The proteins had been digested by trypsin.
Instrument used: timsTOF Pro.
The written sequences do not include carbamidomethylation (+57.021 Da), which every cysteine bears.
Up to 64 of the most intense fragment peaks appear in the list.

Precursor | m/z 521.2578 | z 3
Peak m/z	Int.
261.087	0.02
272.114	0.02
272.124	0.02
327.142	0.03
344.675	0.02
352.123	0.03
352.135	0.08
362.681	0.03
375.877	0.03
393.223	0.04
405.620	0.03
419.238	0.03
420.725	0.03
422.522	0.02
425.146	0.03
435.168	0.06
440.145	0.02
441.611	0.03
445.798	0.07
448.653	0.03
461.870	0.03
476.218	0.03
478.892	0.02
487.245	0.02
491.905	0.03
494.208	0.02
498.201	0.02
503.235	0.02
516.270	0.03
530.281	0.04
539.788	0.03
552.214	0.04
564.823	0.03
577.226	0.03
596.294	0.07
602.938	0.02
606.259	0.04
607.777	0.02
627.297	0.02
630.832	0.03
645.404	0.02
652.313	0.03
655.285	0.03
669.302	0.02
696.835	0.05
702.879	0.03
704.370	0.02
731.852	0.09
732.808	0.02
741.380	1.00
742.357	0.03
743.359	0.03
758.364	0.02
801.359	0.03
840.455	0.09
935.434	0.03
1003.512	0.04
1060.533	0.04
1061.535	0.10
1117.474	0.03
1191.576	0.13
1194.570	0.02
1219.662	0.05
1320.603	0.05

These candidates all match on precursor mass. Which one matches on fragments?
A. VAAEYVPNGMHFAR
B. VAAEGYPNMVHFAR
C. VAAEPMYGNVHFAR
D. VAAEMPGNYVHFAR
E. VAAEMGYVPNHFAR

The answer is E, VAAEMGYVPNHFAR. Totals of matched b and y ions: 6 for A, 6 for B, 6 for C, 7 for D and 11 for E.

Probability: 99%
Peaks accounted for: 741.380 is y6; 1191.576 is y10; 840.455 is y7; 731.852 is y13^2; 352.135 is internal-MGY; 596.294 is y10^2; 1320.603 is y11; 530.281 is y4; 1060.533 is y9; 1003.512 is y8; 393.223 is y3; 362.681 is y6-17^2; 420.725 is y7^2; 627.297 is y5-17; 272.124 is internal-AAE